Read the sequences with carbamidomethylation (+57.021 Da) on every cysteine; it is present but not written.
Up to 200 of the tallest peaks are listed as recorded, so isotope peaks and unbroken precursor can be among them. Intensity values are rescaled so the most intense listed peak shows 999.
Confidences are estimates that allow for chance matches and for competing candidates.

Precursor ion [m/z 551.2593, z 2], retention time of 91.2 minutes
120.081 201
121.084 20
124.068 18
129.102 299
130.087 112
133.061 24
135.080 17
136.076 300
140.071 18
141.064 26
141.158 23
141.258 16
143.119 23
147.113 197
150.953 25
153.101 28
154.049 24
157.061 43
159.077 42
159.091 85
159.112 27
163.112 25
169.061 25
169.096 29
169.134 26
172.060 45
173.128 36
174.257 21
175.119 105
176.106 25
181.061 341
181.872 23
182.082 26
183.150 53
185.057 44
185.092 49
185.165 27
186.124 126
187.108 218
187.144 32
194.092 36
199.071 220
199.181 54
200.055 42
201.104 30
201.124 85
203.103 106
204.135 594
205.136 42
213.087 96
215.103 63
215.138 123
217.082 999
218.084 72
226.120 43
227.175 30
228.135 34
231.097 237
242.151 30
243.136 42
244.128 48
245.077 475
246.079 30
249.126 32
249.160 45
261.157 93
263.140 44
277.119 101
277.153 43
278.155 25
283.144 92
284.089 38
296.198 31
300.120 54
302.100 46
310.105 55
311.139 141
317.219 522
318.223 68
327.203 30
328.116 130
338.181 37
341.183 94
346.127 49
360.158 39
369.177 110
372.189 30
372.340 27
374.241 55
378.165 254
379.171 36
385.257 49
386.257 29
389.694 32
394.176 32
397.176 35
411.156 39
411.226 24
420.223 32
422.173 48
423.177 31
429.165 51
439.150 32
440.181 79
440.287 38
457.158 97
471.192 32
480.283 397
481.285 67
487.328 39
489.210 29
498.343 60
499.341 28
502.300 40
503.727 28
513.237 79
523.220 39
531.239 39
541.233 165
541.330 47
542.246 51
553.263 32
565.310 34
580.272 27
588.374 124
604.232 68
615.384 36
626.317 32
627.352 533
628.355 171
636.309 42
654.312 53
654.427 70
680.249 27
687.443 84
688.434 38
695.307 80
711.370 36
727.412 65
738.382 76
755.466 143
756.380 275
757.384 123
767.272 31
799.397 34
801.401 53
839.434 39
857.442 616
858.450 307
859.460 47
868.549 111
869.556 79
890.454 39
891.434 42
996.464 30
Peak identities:
147.113	y1 +K
204.135	y2 +G
317.219	y3 +L
480.283	y4 +Y
627.352	y5 +F
857.442	y7 +TE
245.077	b2 +DE
346.127	b3 +T
129.102	y1-H2O
130.087	y1-NH3
186.124	y2-H2O
187.108	y2-NH3
738.382	y6-H2O
839.434	y7-H2O
420.223	y7-H2O++
328.116	b3-H2O
457.158	b4-H2O
604.232	b5-H2O
217.082	a2
203.103	internal-ET-CO
213.087	internal-ET-H2O
231.097	internal-ET
249.126	internal-EF-CO
249.160	internal-YL-CO
277.119	internal-EF
277.153	internal-YL
283.144	internal-FY-CO
311.139	internal-FY
360.158	internal-TEF-H2O
378.165	internal-TEF
422.173	internal-EFY-H2O
440.181	internal-EFY
541.233	internal-TEFY
553.263	internal-EFYL
120.081	immonium F
136.076	immonium Y
121.084	immonium F 13C
205.136	y2 13C
218.084	a2 13C
246.079	b2 13C
318.223	y3 13C
379.171	internal-TEF 13C
481.285	y4 13C
628.355	y5 13C
858.450	y7 13C
859.460	y7 13C2
Possible sequences:
  DETEFYLGK, 0.99
Modified residues: none
Calculated mass: 1100.5026 Da
Backbone bonds with an ion: 7 of 8
Protein match: Large ribosomal subunit protein eL33 (RPL35A, P18077)
Organism: Homo sapiens
Observed mass: 1100.504 Da
Residues whose order the peaks leave open: D1-E2

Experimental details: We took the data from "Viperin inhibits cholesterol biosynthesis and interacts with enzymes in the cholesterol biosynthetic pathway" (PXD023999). Sampled organism(s): Homo sapiens. The study asks how the antiviral protein viperin affects cholesterol biosynthesis and which proteins it binds. FLAG-tagged viperin or empty vector was expressed in HEK293T cells, and anti-FLAG immunoprecipitates were analysed by label-free proteomics in triplicate to define the viperin interactome. Digested with trypsin. Instrument used: Orbitrap Fusion. Fragmentation used: HCD.